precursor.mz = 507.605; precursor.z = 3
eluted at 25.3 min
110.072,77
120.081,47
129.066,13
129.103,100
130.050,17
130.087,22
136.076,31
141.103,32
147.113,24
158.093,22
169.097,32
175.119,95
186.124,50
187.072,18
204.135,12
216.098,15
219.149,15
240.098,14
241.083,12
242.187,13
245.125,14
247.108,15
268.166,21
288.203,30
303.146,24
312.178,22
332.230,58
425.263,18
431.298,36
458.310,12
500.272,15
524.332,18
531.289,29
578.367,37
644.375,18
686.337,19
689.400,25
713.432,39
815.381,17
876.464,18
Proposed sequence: KLEEEGEQFVK[Carbamidomethyl]K (70%) or KLEEEGEQFVKK[Carbamidomethyl] (5%)
Same sequence; the site is what is uncertain.
Neutral mass: 1519.793 Da
Assignments for the first candidate: Imm-F 120.081 | y1-H2O 129.103 | y1-NH3 130.087 | y1 147.113 | b2 242.187 | y2 332.230 | y3 431.298 | b4 500.272 | y4 578.367 | b6 686.337 | y5-NH3 689.400 | b7 815.381

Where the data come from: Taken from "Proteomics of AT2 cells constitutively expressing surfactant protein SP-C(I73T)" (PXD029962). The analysed material came from Mus musculus. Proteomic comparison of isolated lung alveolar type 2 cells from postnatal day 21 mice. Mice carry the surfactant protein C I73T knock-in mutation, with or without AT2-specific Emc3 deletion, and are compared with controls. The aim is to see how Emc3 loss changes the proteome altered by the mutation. Recorded for this sample: strain: C57BL/6J; material: isolated lung alveolar type 2 cells; genotype: wild type (WT/CreERT). Enzymatic digestion was performed using trypsin. Precursors were fragmented using HCD; instrument: Q Exactive HF.